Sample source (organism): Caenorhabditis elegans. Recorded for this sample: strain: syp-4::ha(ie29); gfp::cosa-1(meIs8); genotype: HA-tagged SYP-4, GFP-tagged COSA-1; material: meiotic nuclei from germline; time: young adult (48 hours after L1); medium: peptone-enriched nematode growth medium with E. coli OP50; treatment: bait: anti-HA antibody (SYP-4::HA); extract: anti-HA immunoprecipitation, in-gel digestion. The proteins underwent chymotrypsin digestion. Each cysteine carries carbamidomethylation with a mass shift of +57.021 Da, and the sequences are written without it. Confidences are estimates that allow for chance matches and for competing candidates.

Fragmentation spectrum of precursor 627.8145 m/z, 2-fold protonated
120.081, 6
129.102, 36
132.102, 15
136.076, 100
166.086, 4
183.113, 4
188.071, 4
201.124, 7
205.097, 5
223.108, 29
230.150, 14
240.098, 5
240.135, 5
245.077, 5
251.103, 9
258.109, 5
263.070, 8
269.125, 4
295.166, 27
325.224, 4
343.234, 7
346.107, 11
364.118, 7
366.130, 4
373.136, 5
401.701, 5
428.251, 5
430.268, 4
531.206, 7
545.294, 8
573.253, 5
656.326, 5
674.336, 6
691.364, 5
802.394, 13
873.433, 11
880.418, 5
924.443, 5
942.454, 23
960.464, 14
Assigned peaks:
y1: 132.102
imm Y: 136.076
int(LS-H2O): 183.113
int(LS): 201.124
int(SY-CO): 223.108
b2: 230.150
int(EQ-H2O): 240.098
int(DE): 245.077
int(SY): 251.103
int(EQ): 258.109
y2: 295.166
b3-H2O: 325.224
b3: 343.234
int(DEQ): 373.136
b7^2: 401.701
b4: 430.268
b5: 545.294
b6-H2O: 656.326
b6: 674.336
b7: 802.394
b8: 873.433
b9-H2O: 942.454
b9: 960.464
Sequence: TKLSDEQASYL [very high, 99%]
Formula: C54H87N13O21 | Theoretical neutral mass: 1253.6139 Da | Error: +0.4 ppm | Explained intensity: 72% | Backbone bonds with an ion: 9 of 10 | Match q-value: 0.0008 | Protein: Adenosylhomocysteinase (ahcy-1, P27604) | Protein positions: 412-422 | Precursor neutral mass: 1253.614 Da